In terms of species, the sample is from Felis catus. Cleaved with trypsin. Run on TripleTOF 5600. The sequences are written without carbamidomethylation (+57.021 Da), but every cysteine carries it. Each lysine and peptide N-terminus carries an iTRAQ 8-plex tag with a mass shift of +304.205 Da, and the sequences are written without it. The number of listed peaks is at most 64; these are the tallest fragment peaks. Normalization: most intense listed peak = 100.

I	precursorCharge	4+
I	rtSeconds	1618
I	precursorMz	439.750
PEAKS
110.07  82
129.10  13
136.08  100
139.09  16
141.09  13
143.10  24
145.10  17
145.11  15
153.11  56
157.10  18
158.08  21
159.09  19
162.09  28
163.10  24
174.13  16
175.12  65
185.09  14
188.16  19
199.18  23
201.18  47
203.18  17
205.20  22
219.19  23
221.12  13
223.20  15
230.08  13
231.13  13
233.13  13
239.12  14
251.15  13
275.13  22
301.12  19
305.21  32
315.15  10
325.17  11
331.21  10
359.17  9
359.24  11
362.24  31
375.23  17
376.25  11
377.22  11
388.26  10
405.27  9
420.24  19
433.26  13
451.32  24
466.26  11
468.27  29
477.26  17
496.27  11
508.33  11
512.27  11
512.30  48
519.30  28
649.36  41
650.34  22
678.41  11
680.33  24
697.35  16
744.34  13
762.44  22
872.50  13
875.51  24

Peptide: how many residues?
The peptide is 12 residues long.

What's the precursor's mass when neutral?
Taking the proton mass 1.00728 off the m/z and then multiplying by 4 gives 1754.971 Da.

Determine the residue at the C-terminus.
Residue: arginine (R).

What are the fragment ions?
175.12 = y1 +R, 375.23 = y3 +TV, 512.30 = y4 +H, 649.36 = y5 +H, 762.44 = y6 +I, 875.51 = y7 +L, 468.27 = b1 +Y, 697.35 = b3 +ND, 680.33 = b3-NH3, 301.12 = internal NDA, 110.07 = Imm-H, 136.08 = Imm-Y, 305.21 = tag ion

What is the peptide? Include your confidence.
YNDALLIHHTVR (99%)